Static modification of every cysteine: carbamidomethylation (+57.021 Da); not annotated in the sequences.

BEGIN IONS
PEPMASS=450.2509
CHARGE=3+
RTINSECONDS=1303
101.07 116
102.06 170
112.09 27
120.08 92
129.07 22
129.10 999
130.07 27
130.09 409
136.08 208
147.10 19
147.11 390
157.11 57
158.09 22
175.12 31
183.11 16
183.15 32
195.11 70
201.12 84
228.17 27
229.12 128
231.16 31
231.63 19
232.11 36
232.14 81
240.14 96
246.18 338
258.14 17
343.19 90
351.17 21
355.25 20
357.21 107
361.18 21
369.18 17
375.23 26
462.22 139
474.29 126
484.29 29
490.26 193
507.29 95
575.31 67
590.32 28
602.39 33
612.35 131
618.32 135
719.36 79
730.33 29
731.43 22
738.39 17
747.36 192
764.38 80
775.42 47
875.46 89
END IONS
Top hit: RWFQEKVEVK [99%]
Mods: none
Calculated monoisotopic mass: 1347.7299 Da
Precursor error: +0.7 ppm
Bonds covered: 8 of 9
Peak labels:
* 129.10 = y1-H2O
* 130.09 = y1-NH3
* 147.11 = y1
* 246.18 = y2
* 490.26 = b3
* 747.36 = b5
* 102.06 = imm. E
* 618.32 = b4
* 229.12 = internal-VE
* 474.29 = y4
* 101.07 = imm. Q
* 357.21 = y3-H2O
* 240.14 = internal-EK-H2O
* 120.08 = imm. F
* 343.19 = b2
* 201.12 = internal-VE-CO
* 719.36 = a5
* 602.39 = y5
* 730.33 = b5-NH3
* 590.32 = a4
* 228.17 = y2-H2O
* 112.09 = imm. R-NH3
* 375.23 = y3
* 731.43 = y6
* 258.14 = internal-EK
Further peaks fit a co-eluting peptide: RVVEQYITEGR/3 at m/z 450.58, with y1 175.12, y2 232.14, b3 355.25, y3 361.18, b4 484.29, y5 575.31, b5 612.35

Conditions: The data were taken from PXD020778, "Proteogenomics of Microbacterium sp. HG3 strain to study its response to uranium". Sample origin: Microbacterium sp. Experimental condition: strain: HG3. Digestion was done with trypsin. The instrument used was Q Exactive HF.